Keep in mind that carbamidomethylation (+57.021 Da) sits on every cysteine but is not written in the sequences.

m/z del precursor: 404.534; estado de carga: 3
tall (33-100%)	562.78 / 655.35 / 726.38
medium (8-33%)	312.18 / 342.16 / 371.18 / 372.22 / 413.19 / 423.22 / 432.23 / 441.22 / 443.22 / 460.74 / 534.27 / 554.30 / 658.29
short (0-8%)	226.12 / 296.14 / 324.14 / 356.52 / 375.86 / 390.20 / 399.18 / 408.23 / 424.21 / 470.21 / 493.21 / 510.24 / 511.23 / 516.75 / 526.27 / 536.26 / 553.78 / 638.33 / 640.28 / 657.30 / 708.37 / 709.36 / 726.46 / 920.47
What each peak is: y2 = 312.18, y3 = 441.22, y4 = 554.30, y5 = 655.35, y6 = 726.38, y7++ = 432.23, y8 = 920.47, y8++ = 460.74, y9++ = 534.27, y10++ = 562.78, b7 = 658.29, y5-NH3 = 638.33, y6-H2O = 708.37, y6-NH3 = 709.36, y7-H2O++ = 423.22, y10-H2O++ = 553.78, b7-H2O = 640.28, b10-H2O++ = 510.24, int(FGH) = 342.16, int(GFGH) = 399.18, int(FGHA) = 413.19
Candidate sequences:
1. SGFGHATLEHR 99%
Mods: none; Chemical formula: C52H78N18O16; Calculated mass: 1210.5843 Da; Explained intensity: 79%; Backbone bonds with an ion: 9 of 10; Residues the ladder does not order: H10-R11

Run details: The sample was taken from Flavobacterium sp. F52. Conditions of this sample: strain: DSM2064 (UW101); material: whole cells; medium: minimal A medium with xyloglucan. Enzyme: trypsin. Acquired on Orbitrap Fusion.